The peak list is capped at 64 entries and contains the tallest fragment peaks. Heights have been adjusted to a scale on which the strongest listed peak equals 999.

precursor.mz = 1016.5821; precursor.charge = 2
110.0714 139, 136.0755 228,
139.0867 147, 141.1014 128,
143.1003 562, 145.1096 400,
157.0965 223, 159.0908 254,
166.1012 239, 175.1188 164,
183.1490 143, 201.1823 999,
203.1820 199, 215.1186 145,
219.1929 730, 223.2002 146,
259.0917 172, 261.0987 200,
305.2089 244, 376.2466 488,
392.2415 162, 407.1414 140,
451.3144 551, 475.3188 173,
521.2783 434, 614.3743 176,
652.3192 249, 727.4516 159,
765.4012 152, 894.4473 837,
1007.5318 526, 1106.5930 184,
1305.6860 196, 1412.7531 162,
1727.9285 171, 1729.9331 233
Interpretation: [iTRAQ8plex]-SEMLEIVQAIYK[iTRAQ8plex] (highly likely, 90%)
Formula: C78[13C]14H154N20[15N]2O26S
Residues the ladder does not order: Q8-A9
Peak annotations: 451.3144: y1, 614.3743: y2, 727.4516: y3, 392.2415: b1, 521.2783: b2, 652.3192: b3, 765.4012: b4, 894.4473: b5, 1007.5318: b6, 1106.5930: b7, 1305.6860: b9, 136.0755: Y immonium, 305.2089: intact tag

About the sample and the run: The enzyme used for digestion was trypsin. The instrument was Q Exactive.